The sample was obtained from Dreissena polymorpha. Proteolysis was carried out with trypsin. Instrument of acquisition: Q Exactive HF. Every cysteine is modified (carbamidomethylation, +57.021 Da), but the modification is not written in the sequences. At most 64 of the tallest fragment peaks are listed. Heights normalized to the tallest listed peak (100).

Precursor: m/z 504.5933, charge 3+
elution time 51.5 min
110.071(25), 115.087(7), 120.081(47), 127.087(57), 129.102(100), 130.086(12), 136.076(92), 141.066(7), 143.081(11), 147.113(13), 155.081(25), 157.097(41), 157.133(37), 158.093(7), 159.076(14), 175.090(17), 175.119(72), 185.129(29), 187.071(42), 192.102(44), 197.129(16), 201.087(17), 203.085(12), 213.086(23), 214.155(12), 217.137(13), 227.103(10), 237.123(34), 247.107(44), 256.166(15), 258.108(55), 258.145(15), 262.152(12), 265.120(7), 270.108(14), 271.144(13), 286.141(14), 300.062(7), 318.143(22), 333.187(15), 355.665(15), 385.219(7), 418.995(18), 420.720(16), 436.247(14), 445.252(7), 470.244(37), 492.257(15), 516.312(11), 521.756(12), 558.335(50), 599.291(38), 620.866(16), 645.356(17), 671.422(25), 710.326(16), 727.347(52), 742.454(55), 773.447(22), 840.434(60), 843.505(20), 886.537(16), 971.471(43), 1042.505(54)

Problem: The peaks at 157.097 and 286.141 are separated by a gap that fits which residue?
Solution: A difference of 129.044 is observed; it matches glutamate (E), residue mass 129.043.

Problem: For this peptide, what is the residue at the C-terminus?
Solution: Arginine (R)

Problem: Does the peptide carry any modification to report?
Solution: No, none.

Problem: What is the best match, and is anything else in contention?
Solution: VGEALAMLQEHASR
Conf.: 0.99

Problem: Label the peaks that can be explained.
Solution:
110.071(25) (H immonium), 115.087(7) (unassigned), 120.081(47) (unassigned), 127.087(57) (unassigned), 129.102(100) (a2), 130.086(12) (unassigned), 136.076(92) (unassigned), 141.066(7) (unassigned), 143.081(11) (unassigned), 147.113(13) (unassigned), 155.081(25) (unassigned), 157.097(41) (b2), 157.133(37) (unassigned), 158.093(7) (y1-NH3), 159.076(14) (unassigned), 175.090(17) (unassigned), 175.119(72) (y1), 185.129(29) (unassigned), 187.071(42) (unassigned), 192.102(44) (unassigned), 197.129(16) (unassigned), 201.087(17) (unassigned), 203.085(12) (unassigned), 213.086(23) (unassigned), 214.155(12) (unassigned), 217.137(13) (unassigned), 227.103(10) (unassigned), 237.123(34) (unassigned), 247.107(44) (unassigned), 256.166(15) (internal ALA), 258.108(55) (internal GEA), 258.145(15) (a3), 262.152(12) (y2), 265.120(7) (unassigned), 270.108(14) (unassigned), 271.144(13) (unassigned), 286.141(14) (b3), 300.062(7) (unassigned), 318.143(22) (unassigned), 333.187(15) (y3), 355.665(15) (y6-NH3^2), 385.219(7) (unassigned), 418.995(18) (unassigned), 420.720(16) (y7^2), 436.247(14) (unassigned), 445.252(7) (unassigned), 470.244(37) (y4), 492.257(15) (unassigned), 516.312(11) (unassigned), 521.756(12) (y9^2), 558.335(50) (unassigned), 599.291(38) (y5), 620.866(16) (unassigned), 645.356(17) (unassigned), 671.422(25) (unassigned), 710.326(16) (y6-NH3), 727.347(52) (y6), 742.454(55) (unassigned), 773.447(22) (unassigned), 840.434(60) (y7), 843.505(20) (unassigned), 886.537(16) (unassigned), 971.471(43) (y8), 1042.505(54) (b10)
Further peaks fit a co-eluting peptide: GPDPEKIKEILDR/3 at m/z 503.95, with b2 155.081, b3 270.108, y4 516.312, y5 645.356, y6 773.447, y7 886.537